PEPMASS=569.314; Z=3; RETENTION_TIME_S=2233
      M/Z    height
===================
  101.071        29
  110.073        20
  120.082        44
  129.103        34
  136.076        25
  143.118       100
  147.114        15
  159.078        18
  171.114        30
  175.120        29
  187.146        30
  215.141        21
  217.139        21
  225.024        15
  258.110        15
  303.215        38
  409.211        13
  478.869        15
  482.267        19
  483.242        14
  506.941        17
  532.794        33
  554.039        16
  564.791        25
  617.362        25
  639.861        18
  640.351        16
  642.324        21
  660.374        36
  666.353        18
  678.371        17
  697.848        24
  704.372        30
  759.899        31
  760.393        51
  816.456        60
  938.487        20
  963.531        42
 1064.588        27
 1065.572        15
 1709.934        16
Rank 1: GLQETLTFGVELDKR, 99%
PTMs: none | Elemental formula: C75H124N20O25 | Theoretical neutral mass: 1704.9046 Da | From protein: Sulfite reductase (NADPH) (DEACI_1836, A0A8S0VWS6) | Observed mass: 1704.920 Da
Peak identities: 101.07 -> immonium Q | 120.08 -> immonium F | 143.12 -> a2 | 171.11 -> b2 | 175.12 -> y1 | 187.15 -> internal TL-CO | 215.14 -> internal TL | 258.11 -> internal QE | 303.22 -> y2 | 482.27 -> y8++ | 532.79 -> y9++ | 639.86 -> y11++ | 660.37 -> y5 | 704.37 -> y12++ | 759.90 -> y13-NH3++ | 816.46 -> y7 | 963.53 -> y8 | 1064.59 -> y9

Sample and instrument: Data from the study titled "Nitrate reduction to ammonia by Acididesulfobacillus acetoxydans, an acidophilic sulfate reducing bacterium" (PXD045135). The sample under study is from Acididesulfobacillus acetoxydans. The sample: strain: DSM 29876; material: cells; medium: anoxic basal medium with glycerol and yeast extract; time: mid-exponential phase; treatment: nitrate as electron acceptor (20 mM nitrate). Proteins were digested with trypsin. These are HCD spectra acquired on Orbitrap Exploris 480.